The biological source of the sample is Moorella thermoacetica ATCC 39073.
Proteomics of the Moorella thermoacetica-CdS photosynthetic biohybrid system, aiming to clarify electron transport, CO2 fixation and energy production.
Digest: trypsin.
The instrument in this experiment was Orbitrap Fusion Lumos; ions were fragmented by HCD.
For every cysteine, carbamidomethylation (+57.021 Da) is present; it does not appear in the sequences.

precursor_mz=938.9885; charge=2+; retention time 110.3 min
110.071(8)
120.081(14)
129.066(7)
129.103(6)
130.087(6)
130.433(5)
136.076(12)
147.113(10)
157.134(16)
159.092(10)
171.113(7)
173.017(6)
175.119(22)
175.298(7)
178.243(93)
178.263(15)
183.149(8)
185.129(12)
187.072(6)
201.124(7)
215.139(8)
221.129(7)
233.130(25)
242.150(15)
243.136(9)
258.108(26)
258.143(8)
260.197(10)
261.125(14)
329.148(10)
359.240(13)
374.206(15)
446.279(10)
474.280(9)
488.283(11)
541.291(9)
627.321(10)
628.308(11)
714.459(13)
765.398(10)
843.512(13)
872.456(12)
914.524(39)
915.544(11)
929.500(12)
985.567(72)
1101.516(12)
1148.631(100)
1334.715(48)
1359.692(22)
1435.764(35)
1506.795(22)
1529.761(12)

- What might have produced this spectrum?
    LAGEATWYAAEIIEALR (prob. 0.90)

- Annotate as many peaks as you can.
  - int AG, 129.066
- imm. Y, 136.076
- a(2), 157.134
- imm. W, 159.092
- y(1), 175.119
- b(2), 185.129
- int GE, 187.072
- int EI-CO, 215.139
- b(3), 242.150
- int EI, 243.136
- int AGE, 258.108
- int AGEA, 329.148
- y(3), 359.240
- y(4), 488.283
- y(8), 914.524
- y(9), 985.567
- y(10), 1148.631
- y(11), 1334.715
- y(12), 1435.764
- y(13), 1506.795

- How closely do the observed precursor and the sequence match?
  The expected m/z is 938.9938, making the error -5.7 ppm.